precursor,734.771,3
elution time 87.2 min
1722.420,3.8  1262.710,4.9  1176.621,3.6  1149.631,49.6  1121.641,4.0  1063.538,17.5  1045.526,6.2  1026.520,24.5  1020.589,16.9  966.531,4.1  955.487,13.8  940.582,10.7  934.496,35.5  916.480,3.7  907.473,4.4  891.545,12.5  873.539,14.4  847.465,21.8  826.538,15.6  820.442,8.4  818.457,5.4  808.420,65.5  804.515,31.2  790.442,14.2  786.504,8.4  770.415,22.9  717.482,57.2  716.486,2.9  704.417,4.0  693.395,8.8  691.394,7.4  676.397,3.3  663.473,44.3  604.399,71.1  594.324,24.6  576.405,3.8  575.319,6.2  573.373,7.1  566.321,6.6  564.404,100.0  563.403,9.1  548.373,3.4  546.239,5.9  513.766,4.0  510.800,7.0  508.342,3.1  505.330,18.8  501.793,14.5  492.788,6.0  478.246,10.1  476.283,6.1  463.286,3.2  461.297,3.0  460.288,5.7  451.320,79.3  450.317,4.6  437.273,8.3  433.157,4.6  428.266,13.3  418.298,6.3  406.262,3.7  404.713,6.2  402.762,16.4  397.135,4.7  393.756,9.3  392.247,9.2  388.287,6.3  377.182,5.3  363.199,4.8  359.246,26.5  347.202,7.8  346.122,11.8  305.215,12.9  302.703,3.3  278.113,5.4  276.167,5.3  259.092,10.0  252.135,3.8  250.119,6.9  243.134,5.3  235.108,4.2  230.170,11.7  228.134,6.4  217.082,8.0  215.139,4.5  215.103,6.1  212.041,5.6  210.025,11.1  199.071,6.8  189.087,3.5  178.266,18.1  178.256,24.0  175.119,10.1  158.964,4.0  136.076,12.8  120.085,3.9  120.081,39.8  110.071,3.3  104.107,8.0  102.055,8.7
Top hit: [+304.2071]-SIVLSSEEINYVIK[+304.2071] 99%
Mods: a TMTpro tag on the N-terminus and a TMTpro tag on K14
Molecular formula: C88[13C]14H170N18[15N]4O30
Calculated monoisotopic mass: 2201.2804 Da
Share of listed intensity explained: 49%
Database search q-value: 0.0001
Source protein: Dihydroxyacetone phosphate acyltransferase (Gnpat, P98192)
Organism: Mus musculus
Observed mass: 2201.291 Da
Identified fragments:
m/z 451.320: y1
m/z 564.404: y2
m/z 663.473: y3
m/z 826.538: y4
m/z 940.582: y5
m/z 392.247: b1
m/z 505.330: b2
m/z 604.399: b3
m/z 717.482: b4
m/z 804.515: b5
m/z 891.545: b6
m/z 1020.589: b7
m/z 1149.631: b8
m/z 1262.710: b9
m/z 786.504: b5-H2O
m/z 873.539: b6-H2O
m/z 576.405: a3
m/z 1121.641: a8
m/z 189.087: int(SE-CO)
m/z 199.071: int(SE-H2O)
m/z 215.139: int(EI-CO)
m/z 217.082: int(SE)
m/z 228.134: int(IN)
m/z 243.134: int(EI)
m/z 250.119: int(NY-CO)
m/z 259.092: int(EE)
m/z 278.113: int(NY)
m/z 346.122: int(SEE)
m/z 377.182: int(NYV)
m/z 433.157: int(SSEE)
m/z 102.055: immonium E
m/z 136.076: immonium Y
m/z 305.215: intact tag

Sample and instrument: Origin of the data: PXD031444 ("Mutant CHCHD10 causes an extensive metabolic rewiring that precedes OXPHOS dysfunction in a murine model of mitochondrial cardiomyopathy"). Organism of origin: Mus musculus. The sample was digested using trypsin. Spectra were acquired by HCD fragmentation; the instrument was Orbitrap Fusion Lumos.